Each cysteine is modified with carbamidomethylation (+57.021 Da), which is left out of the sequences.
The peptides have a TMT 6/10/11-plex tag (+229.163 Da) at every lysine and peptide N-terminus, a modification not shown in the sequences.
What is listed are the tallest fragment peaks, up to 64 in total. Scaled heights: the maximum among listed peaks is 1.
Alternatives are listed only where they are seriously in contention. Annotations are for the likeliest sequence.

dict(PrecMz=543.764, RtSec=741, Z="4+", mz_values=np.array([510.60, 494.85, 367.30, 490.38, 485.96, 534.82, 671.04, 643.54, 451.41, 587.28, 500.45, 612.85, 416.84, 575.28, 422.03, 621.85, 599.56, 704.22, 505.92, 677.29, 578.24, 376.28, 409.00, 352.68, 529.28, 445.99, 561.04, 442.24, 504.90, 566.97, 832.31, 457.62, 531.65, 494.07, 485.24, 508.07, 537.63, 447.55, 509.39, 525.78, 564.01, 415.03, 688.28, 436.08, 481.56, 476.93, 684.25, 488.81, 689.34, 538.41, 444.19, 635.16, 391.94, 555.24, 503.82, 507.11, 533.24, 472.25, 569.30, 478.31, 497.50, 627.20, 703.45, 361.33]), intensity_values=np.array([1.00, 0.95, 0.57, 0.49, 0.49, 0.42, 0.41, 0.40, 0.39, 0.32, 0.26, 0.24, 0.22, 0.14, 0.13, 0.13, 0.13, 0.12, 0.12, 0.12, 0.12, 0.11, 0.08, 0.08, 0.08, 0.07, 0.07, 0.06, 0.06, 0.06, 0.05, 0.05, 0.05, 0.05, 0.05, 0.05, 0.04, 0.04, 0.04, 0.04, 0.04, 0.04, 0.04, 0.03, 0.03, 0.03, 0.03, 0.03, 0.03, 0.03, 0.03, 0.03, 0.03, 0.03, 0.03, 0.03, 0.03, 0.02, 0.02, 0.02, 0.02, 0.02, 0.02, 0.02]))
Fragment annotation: y1+ (376.28), y2++ (367.30), y6++ (587.28), y8+++ (490.38), b3+ (575.28), b4+ (704.22), b4++ (352.68), b5+ (832.31), b6++ (500.45), b6-H3PO4++ (451.41), b7-H3PO4++ (534.82), y3++ or b5++ (416.84), b8-H3PO4++ or y6-H2O++ (578.24), b9-H3PO4++ or y7-H3PO4++ (621.85), y7++ or b9++ (671.04)
Plausible peptides:
1) SEEEQS(+79.97)S(+79.97)SSVKK (0.45)
2) SEEEQS(+79.97)SS(+79.97)SVKK (0.20)
3) SEEEQSSS(+79.97)S(+79.97)VKK (0.15)
4) SEEEQSS(+79.97)SS(+79.97)VKK (0.10)
The fragments leave the site open.
From protein: Heterogeneous nuclear ribonucleoproteins C1/C2 (HNRNPC, P07910) | Protein's organism: Homo sapiens

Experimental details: organism=Homo sapiens. The sample: strain: HEK293T; material: cells; extract: phosphopeptide enrichment (Fe-NTA); fraction: 2. The proteins underwent trypsin digestion. Instrument used: Orbitrap Fusion Lumos. Fragmentation used: CID. The fragment scans are low resolution (about ±0.5 m/z).